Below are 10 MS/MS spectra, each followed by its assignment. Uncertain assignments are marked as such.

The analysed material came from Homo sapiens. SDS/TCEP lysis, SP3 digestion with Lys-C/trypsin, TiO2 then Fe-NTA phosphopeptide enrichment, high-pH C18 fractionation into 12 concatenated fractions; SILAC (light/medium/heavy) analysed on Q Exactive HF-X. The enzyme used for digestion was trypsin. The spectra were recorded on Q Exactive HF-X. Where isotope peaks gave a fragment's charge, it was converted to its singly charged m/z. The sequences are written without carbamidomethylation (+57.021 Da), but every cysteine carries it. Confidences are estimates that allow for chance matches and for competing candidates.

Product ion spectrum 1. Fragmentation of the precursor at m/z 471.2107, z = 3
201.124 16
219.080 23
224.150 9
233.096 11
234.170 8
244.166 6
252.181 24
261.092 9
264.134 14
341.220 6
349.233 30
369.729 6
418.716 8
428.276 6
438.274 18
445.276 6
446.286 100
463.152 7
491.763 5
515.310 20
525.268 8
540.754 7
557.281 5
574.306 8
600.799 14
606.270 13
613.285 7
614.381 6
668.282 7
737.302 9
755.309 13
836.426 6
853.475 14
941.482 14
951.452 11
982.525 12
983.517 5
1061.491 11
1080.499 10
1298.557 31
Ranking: {"LSM[+15.9949]EDSKS[+79.9663]PPPK": "likely", "LSM[+15.9949]EDS[+79.9663]KSPPPK": "long shot"}
Localization is not certain.
From protein: Regulation of nuclear pre-mRNA domain-containing protein 1B (RPRD1B, Q9NQG5); Position in protein: 127-138; Protein's organism: Homo sapiens
Fragment annotation under the best match:
1298.557: y11
438.274: y4
201.124: b2
341.220: y3
244.166: y2

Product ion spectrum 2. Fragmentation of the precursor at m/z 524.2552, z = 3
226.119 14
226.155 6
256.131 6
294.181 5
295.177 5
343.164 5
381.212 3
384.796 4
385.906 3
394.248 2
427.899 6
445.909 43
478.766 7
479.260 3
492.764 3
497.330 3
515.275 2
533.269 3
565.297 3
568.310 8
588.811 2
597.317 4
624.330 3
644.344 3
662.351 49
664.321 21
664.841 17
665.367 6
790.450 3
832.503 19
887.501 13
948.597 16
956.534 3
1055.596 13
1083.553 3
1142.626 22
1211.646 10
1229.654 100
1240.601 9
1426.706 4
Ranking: {"GSVSSVS[+79.9663]PKPPSSFK": "near certain"}
Molecular formula: C66H108N17O25P; Monoisotopic mass: 1569.7440 Da; From protein: Denticleless protein homolog (DTL, Q9NZJ0); Position in protein: 484-498; Protein's organism: Homo sapiens
Fragment annotation:
1229.654: y12-H3PO4
662.351: y6
1142.626: y11-H3PO4
664.321: y12++
226.119: b3-H2O
1055.596: y10-H3PO4
887.501: y8
1240.601: y11
478.766: y9-H3PO4++
226.155: int. PK
294.181: y2
1426.706: y13
956.534: y9-H3PO4
565.297: y5
790.450: y7
381.212: y3
644.344: y6-H2O

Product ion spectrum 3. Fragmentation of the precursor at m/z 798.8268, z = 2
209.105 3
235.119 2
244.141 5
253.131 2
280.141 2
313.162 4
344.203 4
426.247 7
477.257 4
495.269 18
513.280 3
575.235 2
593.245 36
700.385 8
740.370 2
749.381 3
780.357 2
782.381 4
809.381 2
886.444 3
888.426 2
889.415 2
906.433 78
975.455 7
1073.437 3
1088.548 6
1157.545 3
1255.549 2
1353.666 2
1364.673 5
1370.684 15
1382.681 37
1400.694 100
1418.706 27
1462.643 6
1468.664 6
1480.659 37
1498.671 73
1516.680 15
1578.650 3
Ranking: {"RSS[+79.9663]LS[+79.9663]PPSSAYER": "very likely"}
Molecular formula: C60H99N19O28P2; Monoisotopic mass: 1595.6382 Da; From protein: Histone-lysine N-methyltransferase SETD2 (SETD2, Q9BYW2); Position in protein: 2078-2090; Protein's organism: Homo sapiens
Fragment annotation:
906.433: y8
593.245: b5-H3PO4
975.455: y9-H3PO4
426.247: b4-H3PO4
1088.548: y10-H3PO4
244.141: b2
313.162: b3-H3PO4
1073.437: y9
888.426: y8-H2O
809.381: y7
1255.549: y11-H3PO4
889.415: y8-NH3

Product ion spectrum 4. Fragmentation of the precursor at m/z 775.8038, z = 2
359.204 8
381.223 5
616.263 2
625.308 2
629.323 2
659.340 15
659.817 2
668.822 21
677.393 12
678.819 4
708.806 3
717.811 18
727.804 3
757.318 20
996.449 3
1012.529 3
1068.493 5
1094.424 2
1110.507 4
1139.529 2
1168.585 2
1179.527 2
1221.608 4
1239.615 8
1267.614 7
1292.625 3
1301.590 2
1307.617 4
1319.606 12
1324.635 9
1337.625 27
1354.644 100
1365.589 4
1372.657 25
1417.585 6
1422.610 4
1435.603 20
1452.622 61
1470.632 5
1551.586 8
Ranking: {"DASS[+79.9663]GKENRS[+79.9663]PSR": "likely", "DAS[+79.9663]SGKENRS[+79.9663]PSR": "long shot"}
Localization is not certain.
From protein: Serine/threonine-protein kinase PRP4 homolog (PRP4K, Q13523); Position in protein: 332-344; Protein's organism: Homo sapiens
Fragment annotation under the best match:
359.204: y3
1417.585: y12-H2O
1110.507: y9
1012.529: y9-H3PO4
1179.527: y10-H3PO4
1094.424: b10-H3PO4

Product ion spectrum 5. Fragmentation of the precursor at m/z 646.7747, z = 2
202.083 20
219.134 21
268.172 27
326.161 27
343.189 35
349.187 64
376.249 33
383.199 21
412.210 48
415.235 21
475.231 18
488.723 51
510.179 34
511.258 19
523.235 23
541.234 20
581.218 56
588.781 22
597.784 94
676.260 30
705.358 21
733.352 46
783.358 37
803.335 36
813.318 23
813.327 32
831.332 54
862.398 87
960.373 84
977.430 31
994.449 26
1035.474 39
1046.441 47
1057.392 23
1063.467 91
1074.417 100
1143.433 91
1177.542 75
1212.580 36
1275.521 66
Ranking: {"WRS[+79.9663]PSHENSI": "near certain"}
Molecular formula: C52H78N17O20P; Monoisotopic mass: 1291.5347 Da; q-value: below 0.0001; From protein: Telomere-associated protein RIF1 (RIF1, Q5UIP0); Position in protein: 2463-2472; Protein's organism: Homo sapiens
Fragment annotation:
1074.417: b8
597.784: precursor-H3PO4++
1063.467: b9-H3PO4
1143.433: b9-H2O
862.398: b7-H3PO4
960.373: b7
831.332: b6
488.723: b8-H3PO4++
412.210: b3-H3PO4
733.352: b6-H3PO4
783.358: y7
803.335: a6
343.189: b2
510.179: b3
676.260: b5-H2O
326.161: b2-NH3
813.318: b6-H2O
1057.392: b8-NH3
219.134: y2
202.083: int. NS

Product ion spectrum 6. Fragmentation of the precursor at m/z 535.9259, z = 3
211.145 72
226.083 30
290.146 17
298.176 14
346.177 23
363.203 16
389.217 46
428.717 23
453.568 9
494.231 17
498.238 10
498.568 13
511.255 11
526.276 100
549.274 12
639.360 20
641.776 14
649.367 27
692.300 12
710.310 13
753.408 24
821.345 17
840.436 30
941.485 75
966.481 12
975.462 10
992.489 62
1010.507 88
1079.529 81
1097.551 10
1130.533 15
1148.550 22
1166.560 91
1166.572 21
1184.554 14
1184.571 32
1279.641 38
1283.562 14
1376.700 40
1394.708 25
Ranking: {"LPISSS[+79.9663]TSNLHVDR": "toss-up", "LPISS[+79.9663]STSNLHVDR": "long shot", "LPISSST[+79.9663]SNLHVDR": "long shot"}
Localization is not certain.
From protein: Tetratricopeptide repeat protein 7B (TTC7B, Q86TV6); Position in protein: 155-168; Protein's organism: Homo sapiens
Fragment annotation under the best match:
526.276: y4
1010.507: y9-H3PO4
941.485: y8
211.145: b2
389.217: y3
1184.571: y11-H3PO4
840.436: y7
1394.708: y13-H3PO4
753.408: y6
639.360: y5
290.146: y2
298.176: int. PIS
641.776: y11++
549.274: y10-H3PO4++

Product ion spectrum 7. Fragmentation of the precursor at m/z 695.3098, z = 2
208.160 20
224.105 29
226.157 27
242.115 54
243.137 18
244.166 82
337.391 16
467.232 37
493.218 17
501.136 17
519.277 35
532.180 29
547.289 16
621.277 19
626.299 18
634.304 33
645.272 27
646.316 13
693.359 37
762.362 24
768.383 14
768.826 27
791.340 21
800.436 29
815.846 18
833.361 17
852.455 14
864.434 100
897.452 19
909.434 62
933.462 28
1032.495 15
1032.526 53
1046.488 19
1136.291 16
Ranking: {"ASTVS[+79.9663]PGGYM[+15.9949]VPK": "very likely"}
Molecular formula: C57H93N14O22PS; Monoisotopic mass: 1388.6047 Da; From protein: Transcription factor Gibbin (AHDC1, Q5TGY3); Position in protein: 1060-1072; Protein's organism: Homo sapiens
Fragment annotation:
864.434: y8
244.166: y2
242.115: b3-H2O
1032.526: y10-H3PO4
467.232: y9-H3PO4++
800.436: y8-CH4SO
933.462: y9-H3PO4
226.157: y2-H2O
646.316: precursor-H3PO4++

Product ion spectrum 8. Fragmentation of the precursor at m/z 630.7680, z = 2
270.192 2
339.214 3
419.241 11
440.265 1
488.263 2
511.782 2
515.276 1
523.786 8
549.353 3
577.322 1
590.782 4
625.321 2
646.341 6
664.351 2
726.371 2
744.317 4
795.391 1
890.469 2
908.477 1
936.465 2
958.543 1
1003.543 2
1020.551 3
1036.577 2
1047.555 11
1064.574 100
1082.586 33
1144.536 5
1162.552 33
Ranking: {"RLS[+79.9663]THS[+79.9663]PFR": "very likely"}
Molecular formula: C48H79N17O19P2; Monoisotopic mass: 1259.5213 Da; From protein: Protein 4.1 (EPB41, P11171); Position in protein: 707-715; Protein's organism: Homo sapiens
Fragment annotation:
419.241: y3
744.317: b6-H3PO4
339.214: b3-H3PO4
270.192: b2
625.321: y5-H3PO4
726.371: y6-H3PO4
488.263: y4-H3PO4
440.265: b4-H3PO4
577.322: b5-H3PO4

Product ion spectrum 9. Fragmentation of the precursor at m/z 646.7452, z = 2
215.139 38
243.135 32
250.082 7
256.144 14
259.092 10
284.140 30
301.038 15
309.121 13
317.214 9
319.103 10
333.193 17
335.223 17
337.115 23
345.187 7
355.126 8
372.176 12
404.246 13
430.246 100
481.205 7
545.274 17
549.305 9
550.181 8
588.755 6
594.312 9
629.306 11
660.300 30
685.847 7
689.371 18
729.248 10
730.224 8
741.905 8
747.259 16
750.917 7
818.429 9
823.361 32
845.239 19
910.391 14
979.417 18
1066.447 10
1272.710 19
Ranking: {"QSS[+79.9663]SYDDPWK": "likely", "QS[+79.9663]SSYDDPWK": "long shot"}
Localization is not certain.
From protein: RalBP1-associated Eps domain-containing protein 1 (REPS1, Q96D71); Position in protein: 271-280; Protein's organism: Homo sapiens
Fragment annotation under the best match:
430.246: y3
823.361: y6
660.300: y5
845.239: b7-H2O
979.417: y8-H3PO4
333.193: y2
545.274: y4
910.391: y7
1066.447: y9-H3PO4

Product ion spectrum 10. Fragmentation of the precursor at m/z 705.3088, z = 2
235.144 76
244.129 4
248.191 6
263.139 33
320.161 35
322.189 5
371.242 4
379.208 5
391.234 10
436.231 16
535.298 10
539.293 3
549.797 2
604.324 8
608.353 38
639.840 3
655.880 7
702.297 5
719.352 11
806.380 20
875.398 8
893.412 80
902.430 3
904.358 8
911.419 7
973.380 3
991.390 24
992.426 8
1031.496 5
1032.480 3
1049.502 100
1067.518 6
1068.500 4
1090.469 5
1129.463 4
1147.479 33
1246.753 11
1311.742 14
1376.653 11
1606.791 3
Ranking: {"YVGVSSDS[+79.9663]VGGFR": "near certain"}
Molecular formula: C58H89N16O23P; Monoisotopic mass: 1408.6024 Da; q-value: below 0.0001; From protein: Clathrin interactor 1 (CLINT1, Q14677); Position in protein: 159-171; Protein's organism: Homo sapiens
Fragment annotation:
1049.502: y11-H3PO4
893.412: y9-H3PO4
235.144: a2
320.161: b3
263.139: b2
1147.479: y11
991.390: y9
806.380: y8-H3PO4
436.231: y4
719.352: y7-H3PO4
535.298: y5
904.358: y8
604.324: y6-H3PO4
702.297: y6
379.208: y3
322.189: y2
244.129: int. GVS
1129.463: y11-H2O
973.380: y9-H2O